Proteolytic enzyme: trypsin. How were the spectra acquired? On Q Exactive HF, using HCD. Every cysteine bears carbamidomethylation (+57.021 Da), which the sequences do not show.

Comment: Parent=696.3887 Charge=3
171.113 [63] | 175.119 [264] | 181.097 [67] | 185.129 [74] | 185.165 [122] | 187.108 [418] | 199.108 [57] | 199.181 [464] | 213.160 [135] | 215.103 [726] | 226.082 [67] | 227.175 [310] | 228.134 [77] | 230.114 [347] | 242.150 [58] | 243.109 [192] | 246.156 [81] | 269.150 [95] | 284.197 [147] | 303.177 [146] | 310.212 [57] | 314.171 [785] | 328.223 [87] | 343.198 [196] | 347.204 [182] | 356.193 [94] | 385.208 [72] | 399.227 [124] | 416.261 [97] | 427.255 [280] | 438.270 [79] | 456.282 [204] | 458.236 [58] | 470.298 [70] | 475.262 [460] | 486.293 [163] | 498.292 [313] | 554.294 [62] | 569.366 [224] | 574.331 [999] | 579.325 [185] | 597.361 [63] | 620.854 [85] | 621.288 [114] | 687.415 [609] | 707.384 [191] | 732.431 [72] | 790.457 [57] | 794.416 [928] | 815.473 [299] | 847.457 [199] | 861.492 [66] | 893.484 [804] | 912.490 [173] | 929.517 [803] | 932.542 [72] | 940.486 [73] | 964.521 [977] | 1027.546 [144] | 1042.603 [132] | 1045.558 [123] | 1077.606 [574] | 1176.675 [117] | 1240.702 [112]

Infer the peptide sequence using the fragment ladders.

The precursor at m/z 696.3887 with charge 3+ has a neutral mass of 2086.144 Da.

Reading from the C-terminal end, the y series starts at water plus a proton (19.018):
y1 175.119: +156.101 = R
y2 246.156: +71.037 = A
y3 347.204: +101.048 = T
y4 475.262: +128.058 = Q
y5 574.331: +99.069 = V
y6 687.415: +113.084 = L/I
y7 815.473: +128.058 = Q
y8 929.517: +114.044 = N
y9 1042.603: +113.086 = L/I
y11 1240.702: +198.099 = possibly P + T
Between the last y ion and the whole peptide (MH+): 846.45 = a gap, not read here

b ions read from the N-terminal end; the starting point is a proton (1.007):
b2 227.175: +226.168 = tentatively L/I + L/I
b3 328.223: +101.048 = T
b4 456.282: +128.059 = Q
b5 569.366: +113.084 = L/I
b6 732.431: +163.065 = Y
b7 847.457: +115.026 = D
b9 1045.558: +198.101 = possibly P + T

Reading, N- to C-terminus: <gap 226.168>TQLYD<gap 198.101>LNQLVQTAR (unresolved stretches are given as masses). L is written for L/I.

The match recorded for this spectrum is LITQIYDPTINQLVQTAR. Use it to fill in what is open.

- LI: calculated 226.168, observed 226.168
- PT: calculated 198.100, observed 198.101
Peptide mass: 2086.142 Da (calculated).

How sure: 99%
Peak identities:
574.331 y5
929.517 y8
687.415 y6
199.181 a2
475.262 y4
230.114 int(TQ)
227.175 b2
815.473 y7
175.119 y1
569.366 b5
456.282 b4
847.457 b7
343.198 int(ITQ)
243.109 int(NQ)
347.204 y3
912.490 y8-NH3
1027.546 b9-H2O
213.160 int(LV)
1042.603 y9
1045.558 b9
185.165 int(LV-CO)
1240.702 y11
356.193 int(INQ)
328.223 b3
620.854 y11++
246.156 y2
438.270 b4-H2O
228.134 int(IN)
732.431 b6
181.097 int(PT-H2O)
171.113 int(PT-CO)
554.294 int(PTINQ)
242.150 int(QI)
458.236 y4-NH3
310.212 b3-H2O
199.108 int(PT)
Further peaks fit a co-eluting peptide: DVVLAVSQYLQR [z=2] - b2 215.103, y2 303.177, b3 314.171, y3 416.261, b4 427.255, b5 498.292, y4 579.325, b6 597.361, y5 707.384, y6 794.416, y7 893.484, y8 964.521, y9 1077.606, y10 1176.675